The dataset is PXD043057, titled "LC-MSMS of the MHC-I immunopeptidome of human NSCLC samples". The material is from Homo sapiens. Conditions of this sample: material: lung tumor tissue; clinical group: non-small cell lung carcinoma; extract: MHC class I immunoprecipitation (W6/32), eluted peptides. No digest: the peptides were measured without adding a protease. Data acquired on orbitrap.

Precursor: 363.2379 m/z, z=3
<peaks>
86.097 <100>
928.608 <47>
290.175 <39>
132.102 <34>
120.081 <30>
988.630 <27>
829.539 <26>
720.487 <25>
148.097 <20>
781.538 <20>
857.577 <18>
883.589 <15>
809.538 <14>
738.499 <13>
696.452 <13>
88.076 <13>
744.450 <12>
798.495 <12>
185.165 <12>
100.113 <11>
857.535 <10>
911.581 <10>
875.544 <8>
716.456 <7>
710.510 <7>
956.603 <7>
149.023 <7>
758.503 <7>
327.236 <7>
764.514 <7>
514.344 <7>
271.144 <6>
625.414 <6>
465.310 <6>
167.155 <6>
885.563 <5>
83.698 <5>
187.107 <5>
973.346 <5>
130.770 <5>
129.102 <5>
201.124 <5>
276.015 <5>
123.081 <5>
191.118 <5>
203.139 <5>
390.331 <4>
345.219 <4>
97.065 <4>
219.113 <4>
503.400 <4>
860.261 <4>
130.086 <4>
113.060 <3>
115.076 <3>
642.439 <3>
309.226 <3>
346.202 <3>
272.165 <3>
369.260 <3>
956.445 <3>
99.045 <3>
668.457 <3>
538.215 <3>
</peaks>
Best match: VLRQKLFAL 99%
Molecular formula: C52H90N14O11
Precursor error: +0.5 ppm
Backbone bonds with an ion: 7 of 8
Protein: WD repeat-containing protein 91 (WDR91, A4D1P6)
Neutral mass: 1086.692 Da
Order not shown by the fragments: Q4-K5
Ion assignments:
<peaks>
86.097 <100> "imm(L/I)"
928.608 <47> "a8"
290.175 <39> "?"
132.102 <34> "y1"
120.081 <30> "imm(F)"
988.630 <27> "y8"
829.539 <26> "?"
720.487 <25> "b6-H2O"
148.097 <20> "?"
781.538 <20> "?"
857.577 <18> "a7"
883.589 <15> "?"
809.538 <14> "?"
738.499 <13> "b6"
696.452 <13> "?"
88.076 <13> "?"
744.450 <12> "?"
798.495 <12> "?"
185.165 <12> "a2"
100.113 <11> "?"
857.535 <10> "?"
911.581 <10> "?"
875.544 <8> "y7"
716.456 <7> "?"
710.510 <7> "?"
956.603 <7> "b8"
149.023 <7> "?"
758.503 <7> "?"
327.236 <7> "?"
764.514 <7> "?"
514.344 <7> "?"
271.144 <6> "?"
625.414 <6> "b5"
465.310 <6> "?"
167.155 <6> "?"
885.563 <5> "b7"
83.698 <5> "?"
187.107 <5> "?"
973.346 <5> "?"
130.770 <5> "?"
129.102 <5> "?"
201.124 <5> "?"
276.015 <5> "?"
123.081 <5> "?"
191.118 <5> "?"
203.139 <5> "y2"
390.331 <4> "?"
345.219 <4> "?"
97.065 <4> "?"
219.113 <4> "?"
503.400 <4> "?"
860.261 <4> "?"
130.086 <4> "?"
113.060 <3> "?"
115.076 <3> "?"
642.439 <3> "?"
309.226 <3> "?"
346.202 <3> "?"
272.165 <3> "?"
369.260 <3> "b3"
956.445 <3> "?"
99.045 <3> "?"
668.457 <3> "?"
538.215 <3> "?"
</peaks>